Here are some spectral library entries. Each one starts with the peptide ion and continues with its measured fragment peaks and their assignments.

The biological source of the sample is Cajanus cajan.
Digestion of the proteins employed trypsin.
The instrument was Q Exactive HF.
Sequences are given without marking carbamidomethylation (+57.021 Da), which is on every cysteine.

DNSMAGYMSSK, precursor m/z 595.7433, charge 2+
136.076/41% imm(Y); 143.081/9%; 147.113/26% y1; 175.119/20%; 178.053/10%
185.056/29%; 186.124/14%; 195.040/20%; 201.124/14%; 202.083/15% a2
212.066/23% b2-H2O; 213.051/23% b2-NH3; 219.080/8% int SM; 219.149/8%; 230.077/71% b2
234.145/24% y2; 240.134/20%; 244.129/7%; 244.165/23%; 272.088/8%
281.089/6%; 282.072/15%; 292.128/20% int AGY; 299.099/63% b3-H2O; 300.082/16% b3-NH3
317.109/31% b3; 321.177/55% y3; 355.124/27%; 452.217/36% y4; 482.207/7%
531.276/17%; 576.352/7%; 615.279/18% y5; 648.317/6%; 672.302/64% y6
743.339/100% y7; 817.464/7%; 874.376/30% y8; 946.502/8%; 961.408/28% y9
Confidence in the match: 99%

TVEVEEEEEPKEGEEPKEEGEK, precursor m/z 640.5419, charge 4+
130.086/6% y1-NH3; 147.113/5% y1; 173.128/100% a2; 183.113/23% b2-H2O; 201.123/54% b2
211.107/9% int VE-H2O; 226.155/12% int PK; 229.118/14% int VE; 231.097/5% int EE-CO; 241.082/17% int EE-H2O
259.092/22% int EE; 330.165/8% b3; 333.176/7% y3; 340.151/4%; 370.124/8% int EEE-H2O
388.135/6% int EEE; 408.707/11% y7^2; 462.219/6% y4; 541.260/5% int PKEGE; 591.260/8% y5
670.304/18% int PKEGEE; 694.831/4% y12^2; 704.974/6%; 743.356/31% y13^2; 781.340/6%
798.871/10% y14-H2O^2; 799.363/6% y14-NH3^2; 816.410/20% y7; 872.397/7% y15^2; 928.414/5%
936.919/8% y16^2; 945.457/4% y8; 992.434/7% y17-H2O^2; 1001.440/11% y17^2; 1056.954/4% y18-H2O^2
1057.454/7% y18-H2O^2 isotope; 1065.962/13% y18^2; 1131.514/11% y10; 1260.553/7% y11; 1485.708/8% y13
Confidence in the match: 99%

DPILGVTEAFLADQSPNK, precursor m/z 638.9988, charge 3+
168.967/10%; 183.150/12% int PI-CO; 186.258/10%; 211.144/11% int PI; 213.088/15% b2
213.160/11%; 220.322/10%; 326.171/15% b3; 358.208/67% y3; 445.240/19% y4
498.211/11%; 573.300/11% y5; 595.345/36% b6; 635.272/16%; 688.328/36% y6
706.310/46%; 759.363/100% y7; 778.798/12%; 819.394/15%; 825.435/19% b8
872.449/19% y8; 896.473/20% b9; 1104.494/18%
Confidence in the match: 99%

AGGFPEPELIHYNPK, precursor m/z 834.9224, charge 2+
147.113/9% y1; 177.102/22%; 186.087/26% b3; 191.118/12%; 199.108/40% int PE-CO
219.113/21%; 227.103/53% int PE; 234.124/10%; 244.165/25% y2; 305.161/53%
340.186/18% int PEL; 341.182/12% y3-NH3; 358.209/16% y3; 397.163/10%; 402.214/9%
415.172/12% int HYN; 521.271/19% y4; 531.256/8%; 555.800/56% y9^2; 566.281/9% int PEPEL
590.330/15% int PELIH; 611.318/10% y10-H2O^2; 658.331/46% y5; 668.847/11% y11^2; 679.362/9% int PEPELI
753.393/21% int PELIHY; 771.416/25% y6; 814.471/10%; 815.470/13%; 816.420/14%
867.436/34%; 884.499/22% y7; 979.487/19%; 1013.542/6% y8; 1093.535/25%
1110.594/100% y9; 1221.618/9% y10-H2O; 1239.634/8% y10; 1336.688/69% y11; 1350.663/8%
Confidence in the match: 99%

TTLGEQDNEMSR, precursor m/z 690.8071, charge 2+
130.086/27%; 157.097/3%; 159.076/4%; 175.108/27% a2; 175.119/16% y1
185.092/32% b2-H2O; 187.144/14%; 203.103/29% b2; 224.267/33%; 262.151/6% y2
272.160/4% int TLG; 298.176/10% b3-H2O; 302.553/6%; 393.191/13% y3; 428.214/4% int LGEQ
522.234/6% y4; 636.276/40% y5; 640.807/3%; 650.381/4%; 751.305/37% y6
862.337/7% y7-NH3; 879.362/36% y7; 1008.402/19% y8; 1048.403/5% y9-NH3; 1065.426/100% y9
1106.514/4%; 1178.506/36% y10
Confidence in the match: 99%

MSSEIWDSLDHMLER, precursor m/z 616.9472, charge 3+
136.076/100%; 146.064/31%; 147.113/10%; 159.092/56% imm(W); 175.119/30% y1
183.149/19%; 189.087/14% int SE-CO; 191.085/12% a2; 197.129/9%; 201.123/11% int SL
217.082/19% int SE; 286.104/14% int SSE-H2O; 288.100/12% b3-H2O; 304.114/15% int SSE; 304.162/11% y2
485.215/17%; 500.748/10% y8^2; 513.209/18%; 561.303/12%; 633.781/10%
685.345/83% y5; 695.311/14%; 761.418/13%; 778.874/10%; 800.369/42% y6
971.553/14%; 972.556/15%; 1000.486/43% y8; 1097.504/13% y9-H2O; 1115.514/52% y9
1301.591/44% y10
Confidence in the match: 99%